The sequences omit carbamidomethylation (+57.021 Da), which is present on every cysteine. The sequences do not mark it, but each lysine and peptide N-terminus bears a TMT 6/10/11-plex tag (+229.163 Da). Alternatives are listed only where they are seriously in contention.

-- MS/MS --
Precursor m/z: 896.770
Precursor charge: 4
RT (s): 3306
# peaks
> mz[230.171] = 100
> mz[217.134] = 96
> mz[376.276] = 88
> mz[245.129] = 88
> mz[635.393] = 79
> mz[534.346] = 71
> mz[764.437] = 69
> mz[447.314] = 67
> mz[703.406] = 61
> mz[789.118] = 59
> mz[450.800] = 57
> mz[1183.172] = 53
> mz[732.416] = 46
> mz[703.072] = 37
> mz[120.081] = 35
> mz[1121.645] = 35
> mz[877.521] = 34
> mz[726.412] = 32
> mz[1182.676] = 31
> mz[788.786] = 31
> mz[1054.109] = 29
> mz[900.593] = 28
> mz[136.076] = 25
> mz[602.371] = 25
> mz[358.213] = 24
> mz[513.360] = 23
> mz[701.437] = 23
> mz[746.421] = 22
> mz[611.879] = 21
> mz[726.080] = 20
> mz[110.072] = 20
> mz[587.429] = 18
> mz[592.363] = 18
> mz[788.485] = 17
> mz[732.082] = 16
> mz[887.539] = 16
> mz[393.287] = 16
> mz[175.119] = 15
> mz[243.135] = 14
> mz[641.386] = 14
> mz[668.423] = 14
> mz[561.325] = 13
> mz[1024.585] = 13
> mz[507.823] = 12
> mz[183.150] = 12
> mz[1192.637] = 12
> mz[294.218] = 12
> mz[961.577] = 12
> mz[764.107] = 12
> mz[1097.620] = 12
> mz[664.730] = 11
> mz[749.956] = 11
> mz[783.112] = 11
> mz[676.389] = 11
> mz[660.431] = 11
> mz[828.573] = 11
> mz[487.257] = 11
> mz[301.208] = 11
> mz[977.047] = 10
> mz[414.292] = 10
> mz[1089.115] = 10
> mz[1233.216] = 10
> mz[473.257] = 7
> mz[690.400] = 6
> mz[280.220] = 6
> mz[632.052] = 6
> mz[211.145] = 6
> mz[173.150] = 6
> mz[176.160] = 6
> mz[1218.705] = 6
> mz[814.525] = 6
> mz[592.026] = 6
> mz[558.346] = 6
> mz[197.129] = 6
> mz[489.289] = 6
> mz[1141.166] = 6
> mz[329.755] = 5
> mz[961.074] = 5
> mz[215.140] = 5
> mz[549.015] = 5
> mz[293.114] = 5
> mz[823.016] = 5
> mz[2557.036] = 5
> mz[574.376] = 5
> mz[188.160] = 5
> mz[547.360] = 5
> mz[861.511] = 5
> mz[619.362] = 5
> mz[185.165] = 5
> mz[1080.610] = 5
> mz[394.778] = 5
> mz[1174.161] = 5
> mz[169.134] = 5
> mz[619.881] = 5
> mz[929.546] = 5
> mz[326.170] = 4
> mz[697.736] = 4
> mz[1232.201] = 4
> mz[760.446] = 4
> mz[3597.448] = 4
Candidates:
#1 KVVDNTTAKEFADSLGVPFLETSAK (confidence 99%)
Modified residues: only the fixed ones; Elemental formula: C151[13C]16H271N33[15N]4O48; Share of listed intensity explained: 71%; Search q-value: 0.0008; Protein match: Ras-related protein Rab-1B (Rab1b, Q9D1G1); Protein's organism: Mus musculus
Peak identities: 376.276 -> y1, 447.314 -> y2, 534.346 -> y3, 635.393 -> y4, 764.437 -> y5, 877.521 -> y6, 1024.585 -> y7, 1121.645 -> y8, 561.325 -> y8 2+, 587.429 -> b1, 294.218 -> b1 2+, 393.287 -> b3 2+, 900.593 -> b4, 450.800 -> b4 2+, 507.823 -> b5 2+, 558.346 -> b6 2+, 823.016 -> b9 2+, 549.015 -> b9 3+, 887.539 -> b10 2+, 592.026 -> b10 3+, 961.074 -> b11 2+, 664.730 -> b12 3+, 1054.109 -> b13 2+, 703.072 -> b13 3+, 1097.620 -> b14 2+, 732.082 -> b14 3+, 1182.676 -> b16 2+, 788.786 -> b16 3+, 1232.201 -> b17 2+, 746.421 -> y5-H2O, 1089.115 -> b14-NH3 2+, 1174.161 -> b16-NH3 2+, 169.134 -> VP-CO internal, 197.129 -> VP internal, 215.140 -> LE-CO internal, 217.134 -> PF-CO internal, 243.135 -> LE internal, 245.129 -> PF internal, 358.213 -> PFL internal, 487.257 -> PFLE internal, 120.081 -> imm. F, 230.171 -> whole tag, 703.406 -> b13 3+ M+1, 789.118 -> b16 3+ M+1, 961.577 -> b11 2+ M+1, 1183.172 -> b16 2+ M+1

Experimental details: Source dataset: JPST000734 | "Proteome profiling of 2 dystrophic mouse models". The sample under study is from Mus musculus. Experimental condition: strain: C57BL/6 background; material: tibialis anterior muscle; health: mixed: healthy and Duchenne muscular dystrophy models; time: 16 weeks of age; multiplexed genotypes: wild type, mdx, mdx52 (3 mice each); fraction: IEF fraction 69. Proteolysis was carried out with trypsin. Measured on Q Exactive (HCD).